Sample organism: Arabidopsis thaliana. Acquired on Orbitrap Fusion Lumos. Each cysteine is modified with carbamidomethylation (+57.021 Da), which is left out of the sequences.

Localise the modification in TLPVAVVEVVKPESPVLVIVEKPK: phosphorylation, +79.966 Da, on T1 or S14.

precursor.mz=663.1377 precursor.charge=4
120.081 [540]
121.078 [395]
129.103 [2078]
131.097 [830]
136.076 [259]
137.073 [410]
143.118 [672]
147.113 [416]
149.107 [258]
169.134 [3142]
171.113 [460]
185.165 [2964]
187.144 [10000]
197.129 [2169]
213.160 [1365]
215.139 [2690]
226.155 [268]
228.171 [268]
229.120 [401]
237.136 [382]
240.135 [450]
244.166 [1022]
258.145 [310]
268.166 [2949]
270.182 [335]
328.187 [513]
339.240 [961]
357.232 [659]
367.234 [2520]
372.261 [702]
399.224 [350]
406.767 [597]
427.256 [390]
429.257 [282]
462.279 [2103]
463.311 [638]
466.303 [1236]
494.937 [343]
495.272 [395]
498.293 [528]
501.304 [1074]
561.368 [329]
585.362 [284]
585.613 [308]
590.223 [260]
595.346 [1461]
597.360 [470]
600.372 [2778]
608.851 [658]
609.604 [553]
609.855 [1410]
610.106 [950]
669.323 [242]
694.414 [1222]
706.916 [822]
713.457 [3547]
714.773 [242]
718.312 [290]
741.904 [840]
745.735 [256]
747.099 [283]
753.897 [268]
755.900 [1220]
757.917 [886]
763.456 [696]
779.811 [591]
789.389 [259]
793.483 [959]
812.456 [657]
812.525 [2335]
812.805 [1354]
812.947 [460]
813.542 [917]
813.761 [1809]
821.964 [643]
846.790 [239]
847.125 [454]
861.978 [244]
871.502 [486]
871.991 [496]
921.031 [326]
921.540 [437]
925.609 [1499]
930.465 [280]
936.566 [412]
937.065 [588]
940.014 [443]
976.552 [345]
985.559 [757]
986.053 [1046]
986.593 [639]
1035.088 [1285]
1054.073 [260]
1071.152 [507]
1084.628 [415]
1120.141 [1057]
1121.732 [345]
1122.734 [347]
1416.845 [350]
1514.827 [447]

The peptide is TLPVAVVEVVKPES[Phospho]PVLVIVEKPK, with the modification on S14. When tested against b2 at 215.139, y18++ at 1035.088 and y20++ at 1120.141, the placement at S14 holds and the placement at T1 does not.

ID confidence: secure, 99%
Peak annotations: {"y1-H2O": 129.103, "int. VA-CO": 143.118, "y1": 147.113, "int. VA": 171.113, "int. VL-CO": 185.165, "a2": 187.144, "b2-H2O": 197.129, "int. VL": 213.160, "b2": 215.139, "y2-H2O": 226.155, "int. VK": 228.171, "int. VE": 229.120, "int. EK-H2O": 240.135, "y2": 244.166, "int. EK": 258.145, "int. PVA": 268.166, "int. VAV": 270.182, "int. VVE": 328.187, "y6++": 357.232, "int. PVAV": 367.234, "y3": 372.261, "int. AVVE": 399.224, "y7++": 406.767, "int. VVEV": 427.256, "y8++": 463.311, "int. PVAVV": 466.303, "y4": 501.304, "y10++": 561.368, "int. PES[Phospho]PV": 590.223, "int. PVAVVE": 595.346, "y5": 600.372, "y22++++": 609.604, "y22++++ M+1": 609.855, "y22++++ M+2": 610.106, "y6": 713.457, "y20+++": 747.099, "b14-H2O++": 755.900, "y13++": 757.917, "y7": 812.525, "y7 M+1": 813.542, "y14++": 821.964, "y15++": 871.502, "y15++ M+1": 871.991, "y16++": 921.031, "y16++ M+1": 921.540, "y8": 925.609, "y17-H3PO4++": 936.566, "y17-H3PO4++ M+1": 937.065, "y17-H2O++": 976.552, "y17++": 985.559, "y17++ M+1": 986.053, "y18++": 1035.088, "y20-H3PO4++": 1071.152, "y19++": 1084.628, "y20++": 1120.141, "y10": 1121.732, "y10 M+1": 1122.734, "y13-H3PO4": 1416.845, "y13": 1514.827}